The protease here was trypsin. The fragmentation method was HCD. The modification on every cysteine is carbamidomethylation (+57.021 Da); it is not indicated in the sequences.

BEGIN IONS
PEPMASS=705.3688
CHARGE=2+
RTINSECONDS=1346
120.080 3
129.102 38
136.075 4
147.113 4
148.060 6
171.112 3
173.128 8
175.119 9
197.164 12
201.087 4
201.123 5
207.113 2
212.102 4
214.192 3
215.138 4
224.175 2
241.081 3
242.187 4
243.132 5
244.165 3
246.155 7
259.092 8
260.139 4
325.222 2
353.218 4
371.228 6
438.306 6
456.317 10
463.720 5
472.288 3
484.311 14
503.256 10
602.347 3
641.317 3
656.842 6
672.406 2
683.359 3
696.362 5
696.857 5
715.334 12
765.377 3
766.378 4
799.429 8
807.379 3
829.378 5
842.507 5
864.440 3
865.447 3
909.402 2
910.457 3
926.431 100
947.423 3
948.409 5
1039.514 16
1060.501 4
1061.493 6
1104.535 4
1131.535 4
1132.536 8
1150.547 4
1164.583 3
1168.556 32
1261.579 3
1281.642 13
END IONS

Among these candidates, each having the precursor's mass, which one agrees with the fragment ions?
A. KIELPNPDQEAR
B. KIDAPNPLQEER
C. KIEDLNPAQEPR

KIELPNPDQEAR, choice A.

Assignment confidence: fairly high, 90%
Interpreted peaks:
mz,ion
175.119,y1 +R
246.155,y2 +A
503.256,y4 +QE
715.334,y6 +PD
829.378,y7 +N
926.431,y8 +P
463.720,y8++
1039.514,y9 +L
1168.556,y10 +E
1281.642,y11 +I
242.187,b2 +KI
371.228,b3 +E
484.311,b4 +L
1164.583,b10
909.402,y8-NH3
1150.547,y10-H2O
224.175,b2-H2O
353.218,b3-H2O
214.192,a2
456.317,a4
696.362,p-H2O++
696.857,p-NH3++
201.087,EA internal
212.102,PN internal
215.138,IE-CO internal
243.132,IE internal